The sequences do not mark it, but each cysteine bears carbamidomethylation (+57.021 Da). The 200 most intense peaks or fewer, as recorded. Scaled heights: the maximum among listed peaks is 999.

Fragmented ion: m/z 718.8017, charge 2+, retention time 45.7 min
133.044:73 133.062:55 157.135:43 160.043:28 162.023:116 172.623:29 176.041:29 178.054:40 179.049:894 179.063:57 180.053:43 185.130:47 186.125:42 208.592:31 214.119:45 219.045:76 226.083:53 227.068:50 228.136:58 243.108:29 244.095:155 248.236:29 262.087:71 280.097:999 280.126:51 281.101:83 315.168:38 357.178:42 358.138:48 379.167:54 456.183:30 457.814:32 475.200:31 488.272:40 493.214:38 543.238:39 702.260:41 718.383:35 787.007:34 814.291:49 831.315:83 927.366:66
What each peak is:
m/z 179.049: y1
m/z 280.097: y2
m/z 379.167: y3
m/z 493.214: y4
m/z 244.095: b2
m/z 358.138: b3
m/z 831.315: b8
m/z 262.087: y2-H2O
m/z 475.200: y4-H2O
m/z 226.083: b2-H2O
m/z 227.068: b2-NH3
m/z 814.291: b8-NH3
m/z 927.366: b9-NH3
m/z 186.125: int. NV-CO
m/z 214.119: int. NV
m/z 228.136: int. IN
m/z 243.108: int. QN
m/z 315.168: int. NVT
m/z 357.178: int. EIN
m/z 133.044: C(cam) immonium
m/z 180.053: y1 13C
m/z 281.101: y2 13C
Call: DQNSAGEEINVTC (confidence 0.99)
Modified residues: only the fixed ones | Chemical formula: C55H89N17O26S | Cleavages seen: 7 of 12 | Protein's organism: Marchantia polymorpha | Observed mass: 1435.589 Da

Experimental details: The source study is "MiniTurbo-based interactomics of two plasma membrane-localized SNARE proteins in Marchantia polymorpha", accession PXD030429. Organism(s): Marchantia polymorpha. Proteins were subjected to digestion with trypsin. Setup: Q Exactive, HCD.